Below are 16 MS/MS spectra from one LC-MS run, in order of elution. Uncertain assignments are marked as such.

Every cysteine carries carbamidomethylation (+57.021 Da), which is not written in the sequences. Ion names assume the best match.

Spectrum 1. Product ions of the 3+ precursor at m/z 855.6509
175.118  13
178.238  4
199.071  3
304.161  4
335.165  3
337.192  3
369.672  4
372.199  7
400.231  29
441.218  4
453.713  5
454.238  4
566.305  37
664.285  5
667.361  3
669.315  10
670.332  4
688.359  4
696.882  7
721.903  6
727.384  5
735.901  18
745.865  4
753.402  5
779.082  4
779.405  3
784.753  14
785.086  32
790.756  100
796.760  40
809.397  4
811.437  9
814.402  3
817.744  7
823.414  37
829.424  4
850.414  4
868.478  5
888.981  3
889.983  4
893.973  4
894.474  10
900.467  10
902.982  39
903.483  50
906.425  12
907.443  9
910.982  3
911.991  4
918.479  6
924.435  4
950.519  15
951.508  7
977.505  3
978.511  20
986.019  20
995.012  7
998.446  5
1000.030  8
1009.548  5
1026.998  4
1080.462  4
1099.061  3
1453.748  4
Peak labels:
- y1 +R, 175.12
- y2 +E, 304.16
- y3 +H, 441.22
- y5 +PM, 669.32
- y5²⁺, 335.17
- y6-H3PO4²⁺, 369.67
- y8-H3PO4, 906.43
- y8-H3PO4²⁺, 453.71
Ranked matches:
1) VSTGDTS(ph)PCGTEDSSPAS(ph)PMHER (confidence 25%)
2) VSTGDTSPCGTEDSS(ph)PAS(ph)PMHER (confidence 25%)
3) VS(ph)TGDTSPCGTEDSSPAS(ph)PMHER (confidence 10%)
4) VSTGDTSPCGTEDS(ph)SPAS(ph)PMHER (confidence 10%)
5) other (confidence 30%)
Too few site-determining ions to place the modification firmly.

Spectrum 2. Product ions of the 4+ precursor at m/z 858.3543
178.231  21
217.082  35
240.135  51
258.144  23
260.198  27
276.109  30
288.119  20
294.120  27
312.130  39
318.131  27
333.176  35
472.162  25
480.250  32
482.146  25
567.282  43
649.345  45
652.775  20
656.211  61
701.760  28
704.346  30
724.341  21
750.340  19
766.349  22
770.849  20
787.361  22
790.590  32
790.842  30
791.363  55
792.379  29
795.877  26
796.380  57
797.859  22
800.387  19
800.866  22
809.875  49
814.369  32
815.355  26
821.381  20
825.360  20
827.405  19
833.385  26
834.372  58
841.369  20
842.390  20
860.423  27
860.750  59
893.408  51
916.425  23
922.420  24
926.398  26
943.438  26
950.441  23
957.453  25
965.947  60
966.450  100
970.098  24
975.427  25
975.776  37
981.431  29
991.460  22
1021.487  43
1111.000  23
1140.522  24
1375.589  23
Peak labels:
- y3 +GEK, 333.18
- y4 +F, 480.25
- y5 +S, 567.28
- y6 +H, 704.35
- y7 +S, 791.36
- y14²⁺, 795.88
- y17²⁺ +PQD, 965.95
- b3 +SSH, 312.13
- b4 +C, 472.16
- y2-H2O, 258.14
- y14-NH3²⁺, 787.36
- y17-NH3²⁺, 957.45
- b3-H2O, 294.12
- b6-H3PO4, 656.21
- b12-H3PO4²⁺, 701.76
- y17²⁺+i, 966.45
Ranked matches:
1) SSHCDS(ph)PPRSQT(ph)PQDTNRAEIDSHSFGEK (confidence 55%)
2) SSHCDS(ph)PPRS(ph)QTPQDTNRAEIDSHSFGEK (confidence 30%)
3) other (confidence 15%)
Too few site-determining ions to place the modification firmly.

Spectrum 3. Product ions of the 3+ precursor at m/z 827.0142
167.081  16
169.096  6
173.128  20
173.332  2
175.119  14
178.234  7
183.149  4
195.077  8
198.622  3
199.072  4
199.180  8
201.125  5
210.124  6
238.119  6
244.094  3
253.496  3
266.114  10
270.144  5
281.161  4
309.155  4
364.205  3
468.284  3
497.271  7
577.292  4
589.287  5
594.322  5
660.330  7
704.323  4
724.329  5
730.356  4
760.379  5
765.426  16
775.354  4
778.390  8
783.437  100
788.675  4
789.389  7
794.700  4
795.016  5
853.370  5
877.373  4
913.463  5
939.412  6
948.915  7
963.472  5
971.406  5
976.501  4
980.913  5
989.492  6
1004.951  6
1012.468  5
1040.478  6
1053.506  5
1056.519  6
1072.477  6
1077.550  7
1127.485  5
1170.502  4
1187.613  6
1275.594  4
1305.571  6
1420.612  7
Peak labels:
- y1 +R, 175.12
- y5, 577.29
- y6 +M(ox), 724.33
- y7 +E, 853.37
- b6, 497.27
- y6-CH4SO, 660.33
- y9-CH4SO, 989.49
- y14-CH4SO, 1420.61
- y19-H3PO4²⁺, 971.41
- b3-H2O, 238.12
- b4-H2O, 309.16
- b9-H3PO4, 760.38
- b11-H3PO4, 1012.47
Ranked matches:
1) ASPALGS(ph)GHHDGSGDSLEM(ox)SSLDR (confidence 35%)
2) ASPALGSGHHDGSGDS(ph)LEM(ox)SSLDR (confidence 30%)
3) ASPALGSGHHDGS(ph)GDSLEM(ox)SSLDR (confidence 15%)
4) AS(ph)PALGSGHHDGSGDSLEM(ox)SSLDR (confidence 10%)
Too few site-determining ions to place the modification firmly.

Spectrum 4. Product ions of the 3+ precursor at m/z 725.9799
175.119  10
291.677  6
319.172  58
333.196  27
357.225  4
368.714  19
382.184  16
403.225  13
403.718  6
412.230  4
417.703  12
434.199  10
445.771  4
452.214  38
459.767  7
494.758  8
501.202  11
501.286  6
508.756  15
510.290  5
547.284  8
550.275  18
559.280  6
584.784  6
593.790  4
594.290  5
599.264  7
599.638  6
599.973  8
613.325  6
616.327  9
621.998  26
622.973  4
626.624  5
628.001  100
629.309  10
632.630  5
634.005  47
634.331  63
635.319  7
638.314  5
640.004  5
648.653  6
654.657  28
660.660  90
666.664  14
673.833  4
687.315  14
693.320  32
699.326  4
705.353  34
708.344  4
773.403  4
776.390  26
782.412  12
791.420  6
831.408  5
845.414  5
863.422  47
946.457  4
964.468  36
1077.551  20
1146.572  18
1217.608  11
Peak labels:
- y1 +R, 175.12
- y4 +DTR, 547.28
- y6 +TG, 705.35
- y7²⁺ +E, 417.70
- b6²⁺, 434.20
- prec-H3PO4³⁺, 693.32
Ranked matches:
1) RWEEHET(ph)FFETGDTRR (confidence 50%)
2) other (confidence 50%)

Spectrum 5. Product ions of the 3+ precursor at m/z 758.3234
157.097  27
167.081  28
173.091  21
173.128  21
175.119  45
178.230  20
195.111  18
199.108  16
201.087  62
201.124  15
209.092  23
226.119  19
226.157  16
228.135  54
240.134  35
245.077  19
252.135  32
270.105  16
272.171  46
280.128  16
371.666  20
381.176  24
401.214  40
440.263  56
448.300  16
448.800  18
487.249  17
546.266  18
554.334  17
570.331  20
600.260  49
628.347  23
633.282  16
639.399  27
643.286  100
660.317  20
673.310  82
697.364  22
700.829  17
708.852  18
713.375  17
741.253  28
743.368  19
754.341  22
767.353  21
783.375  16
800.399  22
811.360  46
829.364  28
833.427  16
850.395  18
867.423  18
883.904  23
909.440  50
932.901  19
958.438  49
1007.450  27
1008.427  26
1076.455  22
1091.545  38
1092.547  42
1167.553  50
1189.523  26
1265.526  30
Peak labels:
- y1 +R, 175.12
- y2 +P, 272.17
- y6, 673.31
- y12, 1265.53
- y12²⁺, 633.28
- y18²⁺, 932.90
- b2 +(pyro)-QP, 209.09
- b3 +A, 280.13
- b10, 1008.43
- y7-H3PO4²⁺, 371.67
- y8-H3PO4, 829.36
- y12-H3PO4, 1167.55
- y18-H3PO4²⁺, 883.90
- a3, 252.14
- int. PGTSQE, 600.26
Ranked matches:
1) (pyro)-QPAEPGTSQEPGLASS(ph)PSGCPR (confidence 80%)
2) (pyro)-QPAEPGTSQEPGLAS(ph)SPSGCPR (confidence 10%)
Too few site-determining ions to place the modification firmly.

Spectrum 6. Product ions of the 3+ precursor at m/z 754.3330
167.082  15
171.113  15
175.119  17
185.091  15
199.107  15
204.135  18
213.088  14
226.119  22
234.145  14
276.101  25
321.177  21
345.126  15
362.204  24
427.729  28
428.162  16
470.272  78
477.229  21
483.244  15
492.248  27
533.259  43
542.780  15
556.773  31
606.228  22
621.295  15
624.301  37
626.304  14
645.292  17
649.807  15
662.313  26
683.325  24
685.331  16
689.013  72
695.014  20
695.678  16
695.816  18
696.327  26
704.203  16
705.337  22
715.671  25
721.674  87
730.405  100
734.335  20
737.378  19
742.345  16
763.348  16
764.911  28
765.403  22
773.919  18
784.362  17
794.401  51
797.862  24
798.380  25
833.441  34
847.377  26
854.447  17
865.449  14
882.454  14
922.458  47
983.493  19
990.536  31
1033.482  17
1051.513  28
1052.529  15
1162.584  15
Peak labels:
- y1 +R, 175.12
- y4 +TPP, 470.27
- y8, 882.45
- y14²⁺, 730.41
- y8-NH3, 865.45
- y9-NH3, 922.46
- y15-H3PO4²⁺, 764.91
- y16-H3PO4²⁺, 833.44
- b7-H3PO4, 704.20
- b17-H3PO4²⁺, 847.38
- prec-H3PO4³⁺, 721.67
Ranked matches:
1) S(ph)GGDTHS(ph)PPRGLGPSIDTPPR (confidence 70%)
2) SGGDT(ph)HS(ph)PPRGLGPSIDTPPR (confidence 15%)
3) S(ph)GGDT(ph)HSPPRGLGPSIDTPPR (confidence 5%)
Too few site-determining ions to place the modification firmly.

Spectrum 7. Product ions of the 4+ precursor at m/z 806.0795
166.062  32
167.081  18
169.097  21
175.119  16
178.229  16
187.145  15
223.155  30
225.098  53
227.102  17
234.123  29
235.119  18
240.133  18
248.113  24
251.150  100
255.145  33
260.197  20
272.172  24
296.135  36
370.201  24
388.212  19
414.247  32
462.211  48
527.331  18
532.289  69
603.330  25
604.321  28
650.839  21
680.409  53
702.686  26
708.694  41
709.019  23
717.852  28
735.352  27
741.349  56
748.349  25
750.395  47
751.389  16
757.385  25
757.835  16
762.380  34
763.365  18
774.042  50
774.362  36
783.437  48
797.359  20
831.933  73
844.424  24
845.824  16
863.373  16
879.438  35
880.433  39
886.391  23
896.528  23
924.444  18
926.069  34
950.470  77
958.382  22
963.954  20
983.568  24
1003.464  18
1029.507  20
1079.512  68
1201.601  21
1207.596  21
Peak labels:
- y1 +R, 175.12
- y2 +P, 272.17
- y4 +PY, 532.29
- y5 +A, 603.33
- y6 +F, 750.40
- y7 +E, 879.44
- y8 +A, 950.47
- y9 +E, 1079.51
- b2 +LH, 251.15
- b3 +H, 388.21
- y2-NH3, 255.15
- b3-H2O, 370.20
- a2, 223.16
Ranked matches:
1) LHHYDERSDGES(ph)DS(ph)PEKEAEFAPYPR (confidence 35%)
2) LHHYDERS(ph)DGESDS(ph)PEKEAEFAPYPR (confidence 30%)
3) LHHYDERS(ph)DGES(ph)DSPEKEAEFAPYPR (confidence 10%)
4) LHHY(ph)DERSDGESDS(ph)PEKEAEFAPYPR (confidence 5%)
5) other (confidence 20%)
Too few site-determining ions to place the modification firmly.

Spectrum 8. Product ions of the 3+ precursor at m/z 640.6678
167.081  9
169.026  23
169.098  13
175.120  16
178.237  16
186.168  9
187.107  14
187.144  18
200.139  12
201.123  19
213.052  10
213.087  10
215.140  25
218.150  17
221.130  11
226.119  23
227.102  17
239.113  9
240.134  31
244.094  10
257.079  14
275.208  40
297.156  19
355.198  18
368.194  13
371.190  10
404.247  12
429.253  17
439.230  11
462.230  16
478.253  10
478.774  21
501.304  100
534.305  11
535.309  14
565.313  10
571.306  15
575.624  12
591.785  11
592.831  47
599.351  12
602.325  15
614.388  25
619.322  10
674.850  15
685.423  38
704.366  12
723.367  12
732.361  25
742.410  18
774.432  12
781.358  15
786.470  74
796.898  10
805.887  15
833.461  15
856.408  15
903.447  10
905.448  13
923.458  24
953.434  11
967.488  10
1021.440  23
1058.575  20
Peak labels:
- y2 +KK, 275.21
- y3 +E, 404.25
- y4 +P, 501.30
- y5 +I, 614.39
- y6 +A, 685.42
- y7 +T, 786.47
- b2 +LT, 215.14
- b4 +HS, 439.23
- b9, 1021.44
- b5-H2O, 534.31
- b9-H3PO4, 923.46
- b9-H3PO4²⁺, 462.23
- a2, 187.14
- int. PEK, 355.20
Ranked matches:
1) LTHSLSTS(ph)NITAIPEKK (confidence 65%)
2) LTHSLS(ph)TSNITAIPEKK (confidence 20%)
3) LTHSLST(ph)SNITAIPEKK (confidence 10%)
Too few site-determining ions to place the modification firmly.

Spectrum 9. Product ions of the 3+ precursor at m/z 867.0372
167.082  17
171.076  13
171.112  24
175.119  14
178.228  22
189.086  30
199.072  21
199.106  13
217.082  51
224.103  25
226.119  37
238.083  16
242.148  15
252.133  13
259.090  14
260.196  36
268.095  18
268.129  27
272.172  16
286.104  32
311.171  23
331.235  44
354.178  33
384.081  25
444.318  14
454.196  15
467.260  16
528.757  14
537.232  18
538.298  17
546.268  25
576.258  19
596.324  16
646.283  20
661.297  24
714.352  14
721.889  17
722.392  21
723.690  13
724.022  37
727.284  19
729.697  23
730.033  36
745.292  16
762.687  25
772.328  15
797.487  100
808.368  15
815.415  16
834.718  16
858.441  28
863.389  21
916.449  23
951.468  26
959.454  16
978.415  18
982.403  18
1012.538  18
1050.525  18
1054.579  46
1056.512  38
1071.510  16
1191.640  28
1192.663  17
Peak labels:
- y2 +IK, 260.20
- y3 +A, 331.24
- y4 +I, 444.32
- y7 +PQQ, 797.49
- y9 +EQ, 1054.58
- y10 +H, 1191.64
- y10²⁺, 596.32
- y14²⁺, 815.42
- y16²⁺ +SD, 916.45
- b2 +SE, 217.08
- b3 +S(ph), 384.08
- b2-H2O, 199.07
- b3-H3PO4, 286.10
- a2, 189.09
- int. QPQ, 354.18
- int. PQQI, 467.26
- int. PQQIA, 538.30
Ranked matches:
1) SES(ph)PTADSDAS(ph)SLHEQPQQIAIK (confidence 35%)
2) SES(ph)PTADSDASS(ph)LHEQPQQIAIK (confidence 30%)
3) SES(ph)PTADS(ph)DASSLHEQPQQIAIK (confidence 10%)
4) other (confidence 25%)
Too few site-determining ions to place the modification firmly.

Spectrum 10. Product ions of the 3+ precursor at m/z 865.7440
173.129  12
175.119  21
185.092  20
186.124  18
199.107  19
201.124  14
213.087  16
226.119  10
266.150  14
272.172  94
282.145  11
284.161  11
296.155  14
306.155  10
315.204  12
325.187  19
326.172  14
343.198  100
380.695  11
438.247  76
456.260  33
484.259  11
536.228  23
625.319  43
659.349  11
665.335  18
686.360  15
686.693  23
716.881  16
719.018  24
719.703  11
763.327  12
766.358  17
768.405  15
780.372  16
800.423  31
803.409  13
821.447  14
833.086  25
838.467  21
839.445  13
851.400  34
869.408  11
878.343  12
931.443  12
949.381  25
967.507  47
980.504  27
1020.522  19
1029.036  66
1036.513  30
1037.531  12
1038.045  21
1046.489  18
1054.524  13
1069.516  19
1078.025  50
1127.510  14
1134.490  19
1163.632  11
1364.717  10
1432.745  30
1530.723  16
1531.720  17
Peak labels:
- y1 +R, 175.12
- y2 +P, 272.17
- y4 +PS(ph), 536.23
- b3 +KVD, 343.20
- b8, 838.47
- b9 +E, 967.51
- b9²⁺, 484.26
- b11 +PV, 1163.63
- y4-H3PO4, 438.25
- y8-H3PO4, 878.34
- y9-H3PO4, 949.38
- y11-H3PO4, 1134.49
- y15-H3PO4, 1530.72
- y21-H3PO4²⁺, 1078.03
- b3-H2O, 325.19
- b3-NH3, 326.17
- b8-NH3, 821.45
- a3, 315.20
- prec-H3PO4³⁺, 833.09
- int. TV-CO, 173.13
- int. DP-CO, 185.09
- int. GK, 186.12
- int. PT, 199.11
- int. TV, 201.12
- int. DP, 213.09
- int. PVS-H2O, 266.15
- int. PVS, 284.16
- int. PPTTVE, 625.32
- y15-H3PO4+i, 1531.72
Ranked matches:
1) KVDPPTTVEPVSLGKADSAS(ph)PS(ph)PR (confidence 70%)
2) KVDPPTTVEPVSLGKADS(ph)ASPS(ph)PR (confidence 15%)
3) other (confidence 15%)
Too few site-determining ions to place the modification firmly.

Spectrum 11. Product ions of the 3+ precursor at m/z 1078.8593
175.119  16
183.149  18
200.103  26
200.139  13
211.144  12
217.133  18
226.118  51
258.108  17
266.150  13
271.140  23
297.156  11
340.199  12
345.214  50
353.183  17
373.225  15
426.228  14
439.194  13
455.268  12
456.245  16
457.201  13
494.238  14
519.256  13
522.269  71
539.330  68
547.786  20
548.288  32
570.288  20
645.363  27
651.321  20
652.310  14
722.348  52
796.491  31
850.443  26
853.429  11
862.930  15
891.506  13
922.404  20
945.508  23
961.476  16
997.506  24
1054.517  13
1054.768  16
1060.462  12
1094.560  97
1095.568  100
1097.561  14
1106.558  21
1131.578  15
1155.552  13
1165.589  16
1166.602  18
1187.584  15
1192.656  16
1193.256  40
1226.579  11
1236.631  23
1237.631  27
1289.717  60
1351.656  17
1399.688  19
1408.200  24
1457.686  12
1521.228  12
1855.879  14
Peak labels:
- y3 +PTK, 345.21
- y7, 796.49
- y12, 1192.66
- y13 +P, 1289.72
- y13²⁺, 645.36
- b3 +GAA, 200.10
- b4 +A, 271.14
- b6 +AD, 457.20
- b7 +L, 570.29
- y4-H2O, 455.27
- y4-NH3, 456.25
- y22-NH3²⁺, 1097.56
- b6-H2O, 439.19
- int. AAD, 258.11
- int. PPGGGQ, 494.24
Ranked matches:
1) GAAAADLLSSS(ph)PESQHGGTQPPGGGQPLLQPTK (confidence 35%)
2) GAAAADLLS(ph)SSPESQHGGTQPPGGGQPLLQPTK (confidence 15%)
3) GAAAADLLSS(ph)SPESQHGGTQPPGGGQPLLQPTK (confidence 15%)
4) GAAAADLLSSSPES(ph)QHGGTQPPGGGQPLLQPTK (confidence 10%)
5) other (confidence 25%)
Too few site-determining ions to place the modification firmly.

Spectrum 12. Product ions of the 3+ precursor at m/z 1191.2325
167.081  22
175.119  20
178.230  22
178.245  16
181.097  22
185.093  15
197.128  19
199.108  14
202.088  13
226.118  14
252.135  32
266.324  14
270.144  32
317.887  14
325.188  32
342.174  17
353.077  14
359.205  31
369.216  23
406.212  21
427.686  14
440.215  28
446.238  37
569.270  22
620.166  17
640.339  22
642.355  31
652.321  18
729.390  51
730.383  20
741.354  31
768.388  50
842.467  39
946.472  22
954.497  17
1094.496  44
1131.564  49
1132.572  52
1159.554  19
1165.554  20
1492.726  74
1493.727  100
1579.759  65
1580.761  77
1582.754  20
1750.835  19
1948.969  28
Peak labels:
- y1 +R, 175.12
- y3 +PS, 359.21
- y4 +S, 446.24
- y6 +PV, 642.36
- y7 +S, 729.39
- y8 +I, 842.47
- y11 +SSD, 1131.56
- y14 +PTY, 1492.73
- y15 +S, 1579.76
- y3-NH3, 342.17
- int. TAP-H2O, 252.14
- int. TAP, 270.14
- int. PVQ, 325.19
- int. TAPV, 369.22
- int. PVQD, 440.22
- y11+i, 1132.57
- y14+i, 1493.73
- y15+i, 1580.76
Ranked matches:
1) SS(ph)PGLYTAPVQDSLQPTAVSPTYSSDISPVSPSR (confidence 40%)
2) SSPGLYT(ph)APVQDSLQPTAVSPTYSSDISPVSPSR (confidence 15%)
3) SSPGLY(ph)TAPVQDSLQPTAVSPTYSSDISPVSPSR (confidence 15%)
4) S(ph)SPGLYTAPVQDSLQPTAVSPTYSSDISPVSPSR (confidence 15%)
5) other (confidence 15%)
Too few site-determining ions to place the modification firmly.

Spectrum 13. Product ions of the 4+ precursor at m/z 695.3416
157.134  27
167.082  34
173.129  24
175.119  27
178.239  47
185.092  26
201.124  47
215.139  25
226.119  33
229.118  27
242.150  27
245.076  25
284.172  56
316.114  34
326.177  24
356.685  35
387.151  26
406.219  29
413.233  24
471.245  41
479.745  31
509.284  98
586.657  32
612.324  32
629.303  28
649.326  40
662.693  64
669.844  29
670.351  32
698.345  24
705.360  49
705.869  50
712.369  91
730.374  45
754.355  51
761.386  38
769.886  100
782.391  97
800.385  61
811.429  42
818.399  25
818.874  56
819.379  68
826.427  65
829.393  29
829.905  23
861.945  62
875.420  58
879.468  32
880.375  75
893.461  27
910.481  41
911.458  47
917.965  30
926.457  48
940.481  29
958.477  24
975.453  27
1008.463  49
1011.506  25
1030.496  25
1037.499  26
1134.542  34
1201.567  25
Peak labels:
- y2 +HK, 284.17
- y4 +PQ, 509.28
- y7 +GFS(ph), 880.38
- y8 +K, 1008.46
- y13²⁺, 754.36
- y14²⁺ +E, 818.87
- y15²⁺ +I, 875.42
- y17²⁺ +EA, 975.45
- b7, 730.37
- b9 +VE, 958.48
- y7-H3PO4, 782.39
- y8-H3PO4, 910.48
- y11-H3PO4²⁺, 612.32
- y12-H3PO4²⁺, 669.84
- y13-H3PO4²⁺, 705.36
- y14-H3PO4²⁺, 769.89
- y15-H3PO4²⁺, 826.43
- y16-H3PO4²⁺, 861.95
- y17-H3PO4²⁺, 926.46
- b3-NH3, 326.18
- b7-H2O, 712.37
- b8-H2O, 811.43
- b9-H2O, 940.48
- b10-H2O, 1011.51
- int. TV-CO, 173.13
- int. TV, 201.12
- int. TL, 215.14
- int. PQ, 226.12
- int. VE, 229.12
- int. LQ, 242.15
- int. DE, 245.08
- int. EAD, 316.11
- int. ADEA, 387.15
- y12-H3PO4²⁺+i, 670.35
- y13-H3PO4²⁺+i, 705.87
- y14²⁺+i, 819.38
Ranked matches:
1) QTLQSATVEAIEADEAIKGFS(ph)PQHK (confidence 98%)
Intensity explained: 65%; Bond coverage: 10 of 24; Order taken from the database: Q1-T7, A13-I17, G19-S21, P22-Q23, H24-K25

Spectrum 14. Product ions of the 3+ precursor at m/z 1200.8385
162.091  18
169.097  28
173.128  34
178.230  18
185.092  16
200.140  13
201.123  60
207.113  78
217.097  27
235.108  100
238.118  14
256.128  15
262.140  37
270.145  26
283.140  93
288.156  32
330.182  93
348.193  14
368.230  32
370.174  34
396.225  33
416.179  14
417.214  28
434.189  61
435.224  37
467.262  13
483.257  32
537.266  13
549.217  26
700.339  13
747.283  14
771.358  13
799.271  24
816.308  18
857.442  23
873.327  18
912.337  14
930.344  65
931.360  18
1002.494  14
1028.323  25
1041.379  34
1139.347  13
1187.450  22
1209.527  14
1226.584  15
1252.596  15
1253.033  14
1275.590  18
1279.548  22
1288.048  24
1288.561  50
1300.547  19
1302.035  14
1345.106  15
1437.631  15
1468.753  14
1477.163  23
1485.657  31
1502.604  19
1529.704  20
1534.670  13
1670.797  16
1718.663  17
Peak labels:
- y2 +KD, 262.14
- y4 +GD, 434.19
- y5 +D, 549.22
- b2 +FS, 235.11
- b3 +I, 348.19
- b4 +S, 435.22
- y4-H2O, 416.18
- y7-H3PO4, 747.28
- y10-H3PO4, 1028.32
- y29-H3PO4²⁺, 1534.67
- b2-H2O, 217.10
- b3-H2O, 330.18
- b4-H2O, 417.21
- a2, 207.11
- int. SPA-H2O, 238.12
- int. SPA, 256.13
- int. SIS-H2O, 270.15
- int. PAN, 283.14
- int. SIS, 288.16
- int. SPAN, 370.17
- int. PANI, 396.23
- int. PANIA, 467.26
Ranked matches:
1) FSISPANIASFSLTHLTDSDIEQGGS(ph)S(ph)EDGDKD (confidence 85%)
2) other (confidence 15%)
Intensity explained: 47%; Bond coverage: 6 of 32; Order taken from the database: F1-S2, P5-E28, G30-D31, K32-D33

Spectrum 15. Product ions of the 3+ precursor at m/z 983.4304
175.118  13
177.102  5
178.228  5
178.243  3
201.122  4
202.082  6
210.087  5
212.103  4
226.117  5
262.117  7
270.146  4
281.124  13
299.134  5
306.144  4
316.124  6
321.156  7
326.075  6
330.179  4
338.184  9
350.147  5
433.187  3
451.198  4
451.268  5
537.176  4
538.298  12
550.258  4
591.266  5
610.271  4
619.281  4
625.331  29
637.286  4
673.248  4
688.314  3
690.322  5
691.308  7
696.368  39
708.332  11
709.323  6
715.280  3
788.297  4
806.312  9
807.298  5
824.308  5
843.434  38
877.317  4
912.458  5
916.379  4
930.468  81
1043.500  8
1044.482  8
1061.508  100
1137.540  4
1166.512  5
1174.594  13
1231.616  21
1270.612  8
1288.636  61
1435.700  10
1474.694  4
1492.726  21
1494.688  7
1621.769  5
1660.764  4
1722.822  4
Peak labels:
- y1 +R, 175.12
- y2 +Y, 338.18
- y3 +L, 451.27
- y4 +S, 538.30
- y5 +S, 625.33
- y6 +A, 696.37
- y7 +F, 843.43
- y8 +S, 930.47
- y9 +M, 1061.51
- y10 +I, 1174.59
- y11 +G, 1231.62
- y12 +G, 1288.64
- y13 +F, 1435.70
- y14 +G, 1492.73
- y15 +E, 1621.77
- y16 +T, 1722.82
- b3 +ASS(ph), 326.08
- b5 +PN, 537.18
- y2-NH3, 321.16
- y8-H2O, 912.46
- y9-H2O, 1043.50
- y9-NH3, 1044.48
- b8-H2O, 806.31
- b8-NH3, 807.30
- int. TV, 201.12
- int. NS, 202.08
- int. PN, 212.10
- int. GFG, 262.12
- int. PNS-H2O, 281.12
- int. PNS, 299.13
- int. SFA, 306.14
- int. SNN, 316.12
Ranked matches:
1) ASS(ph)PNSTVSNNSTEGFGGIMSFASSLYR (confidence 75%)
2) AS(ph)SPNSTVSNNSTEGFGGIMSFASSLYR (confidence 20%)
Too few site-determining ions to place the modification firmly.

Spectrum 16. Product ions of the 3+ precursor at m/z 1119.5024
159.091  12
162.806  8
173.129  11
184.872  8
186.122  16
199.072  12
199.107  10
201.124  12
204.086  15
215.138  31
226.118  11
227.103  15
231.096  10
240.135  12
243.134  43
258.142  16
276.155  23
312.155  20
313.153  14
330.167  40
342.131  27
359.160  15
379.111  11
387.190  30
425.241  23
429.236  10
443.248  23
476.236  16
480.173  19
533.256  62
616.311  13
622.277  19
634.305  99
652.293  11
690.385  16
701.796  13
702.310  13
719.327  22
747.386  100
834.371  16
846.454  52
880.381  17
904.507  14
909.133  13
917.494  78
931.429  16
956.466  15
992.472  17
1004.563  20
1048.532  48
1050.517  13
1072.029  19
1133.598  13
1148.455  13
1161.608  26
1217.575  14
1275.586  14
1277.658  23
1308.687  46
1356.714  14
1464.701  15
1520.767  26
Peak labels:
- y2 +EK, 276.16
- y4 +AE, 476.24
- y5 +G, 533.26
- y6 +T, 634.31
- y7 +L, 747.39
- y8 +V, 846.45
- y9 +A, 917.49
- y10 +M, 1048.53
- y11 +L, 1161.61
- b2 +LE, 243.13
- b3 +S, 330.17
- b4 +L, 443.25
- b8, 904.51
- b14, 1520.77
- y2-H2O, 258.14
- y3-H2O, 387.19
- b3-H2O, 312.16
- b4-H2O, 425.24
- a2, 215.14
- int. SL-CO, 173.13
- int. GK, 186.12
- int. PE-CO, 199.11
- int. SL, 201.12
- int. PE, 227.10
- int. PED, 342.13
Ranked matches:
1) LESLLGKYVEDTDGS(ph)S(ph)PEDLMAVLTGAEEK (confidence 50%)
2) LESLLGKYVEDT(ph)DGSS(ph)PEDLMAVLTGAEEK (confidence 25%)
3) LESLLGKYVEDT(ph)DGS(ph)SPEDLMAVLTGAEEK (confidence 10%)
4) other (confidence 15%)
Too few site-determining ions to place the modification firmly.

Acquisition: The sample comes from Mus musculus. Mice were injected in the cortex or striatum with mouse alpha-synuclein preformed fibrils (PFFs) or monomeric alpha-synuclein as control to model early synucleinopathy. Phosphoproteomics of sensorimotor cortex homogenates 3 months post-injection compares PFF- versus monomer-injected animals for each injection site. The sample: strain: C57; material: sensorimotor cortex homogenate; treatment: monomeric alpha-synuclein (control); time: 3 months post-injection; extract: phosphopeptide enrichment (PolyMAC). Proteins were proteolysed with trypsin. Acquisition: HCD on Orbitrap Fusion Lumos.